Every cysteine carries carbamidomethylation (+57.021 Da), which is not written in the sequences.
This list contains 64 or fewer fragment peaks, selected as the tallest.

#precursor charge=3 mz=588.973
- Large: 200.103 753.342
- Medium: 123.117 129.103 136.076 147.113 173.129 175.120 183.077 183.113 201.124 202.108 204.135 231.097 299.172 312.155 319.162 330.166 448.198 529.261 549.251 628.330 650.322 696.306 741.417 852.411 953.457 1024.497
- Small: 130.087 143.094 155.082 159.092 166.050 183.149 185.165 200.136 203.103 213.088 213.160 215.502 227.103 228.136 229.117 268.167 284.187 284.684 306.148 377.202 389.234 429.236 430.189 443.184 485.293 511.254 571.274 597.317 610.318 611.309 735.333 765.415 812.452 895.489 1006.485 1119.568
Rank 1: AQVTEVLATVGFTEDGK (prob. 0.99)
Molecular formula: C77H125N19O28
Theoretical neutral mass: 1763.8941 Da
Protein match: Elongation factor 3 (Esi_0003_0273, D7FW62)
Position in protein: 515-531
Species: Ectocarpus siliculosus
Annotation:
* 129.10 = y1-H2O
* 130.09 = y1-NH3
* 147.11 = y1
* 173.13 = int. VT-CO
* 183.08 = b2-NH3
* 183.11 = int. VT-H2O
* 185.17 = int. VL-CO
* 200.10 = b2
* 201.12 = int. VT
* 203.10 = int. TE-CO
* 204.14 = y2
* 213.09 = int. TE-H2O
* 213.16 = int. VL
* 228.14 = int. QV
* 229.12 = int. EV
* 231.10 = int. TE
* 299.17 = b3
* 312.16 = int. VTE-H2O
* 319.16 = y3
* 330.17 = int. VTE
* 429.24 = int. VTEV
* 430.19 = y4-H2O
* 511.25 = b5-H2O
* 529.26 = b5
* 549.25 = y5
* 610.32 = b6-H2O
* 611.31 = b6-NH3
* 628.33 = b6
* 735.33 = y7-H2O
* 741.42 = b7
* 753.34 = y7
* 812.45 = b8
* 852.41 = y8
* 895.49 = b9-H2O
* 953.46 = y9
* 1006.49 = y10-H2O
* 1024.50 = y10
* 1119.57 = y11-H2O

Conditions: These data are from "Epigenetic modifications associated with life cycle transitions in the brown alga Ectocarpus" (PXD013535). The sample analysed here came from Ectocarpus siliculosus. Experimental condition: strain: Ec32; material: histones from isolated nuclei; extract: acid-extracted histones, SDS-PAGE gel band, protease digest. Cleavage enzyme: trypsin. Spectra were acquired by HCD fragmentation; the instrument was Q Exactive HF-X.